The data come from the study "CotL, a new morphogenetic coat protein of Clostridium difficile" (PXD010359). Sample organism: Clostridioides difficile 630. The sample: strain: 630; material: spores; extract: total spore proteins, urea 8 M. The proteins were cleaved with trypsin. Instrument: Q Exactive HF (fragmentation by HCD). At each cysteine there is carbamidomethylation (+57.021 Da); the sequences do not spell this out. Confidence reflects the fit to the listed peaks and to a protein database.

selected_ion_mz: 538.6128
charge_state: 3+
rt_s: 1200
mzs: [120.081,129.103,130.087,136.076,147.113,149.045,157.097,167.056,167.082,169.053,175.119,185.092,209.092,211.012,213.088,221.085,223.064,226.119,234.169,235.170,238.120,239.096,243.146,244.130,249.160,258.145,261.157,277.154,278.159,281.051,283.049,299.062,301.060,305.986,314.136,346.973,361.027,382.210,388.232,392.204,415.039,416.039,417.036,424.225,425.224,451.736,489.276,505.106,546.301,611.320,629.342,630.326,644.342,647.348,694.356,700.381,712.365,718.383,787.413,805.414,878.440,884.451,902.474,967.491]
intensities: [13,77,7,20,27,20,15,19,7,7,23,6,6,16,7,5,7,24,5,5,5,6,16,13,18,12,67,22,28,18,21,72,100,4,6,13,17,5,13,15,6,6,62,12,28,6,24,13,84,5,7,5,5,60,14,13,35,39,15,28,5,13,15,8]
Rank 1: VGNKPDTPSATGTVNR (99%)
Chemical formula: C66H112N22O25 | Error: -0.2 ppm | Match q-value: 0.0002 | Protein: Phosphosugar isomerase putative tagatose-6-phosphate ketose/aldose isomerase AgaS (CD630_34490, Q180U7) | Protein positions: 362-377 | Protein's organism: Clostridioides difficile | Precursor neutral mass: 1612.817 Da | Stretches of unproven order: V1-G2, N3-D6, V14-N15
Fragment ions: a2 129.103, b2 157.097, internal PS-H2O 167.082, y1 175.119, internal PS 185.092, internal PD 213.088, a3 243.146, internal GTV 258.145, internal PDT 314.136, b4-NH3 382.210, y3 388.232, y9²⁺ 451.736, y4 489.276, y5 546.301, b6 611.320, y6-H2O 629.342, y6-NH3 630.326, y6 647.348, b7-H2O 694.356, y7-H2O 700.381, b7 712.365, y7 718.383, y8-H2O 787.413, y8 805.414, b9-H2O 878.440, y9-H2O 884.451, y9 902.474, b10 967.491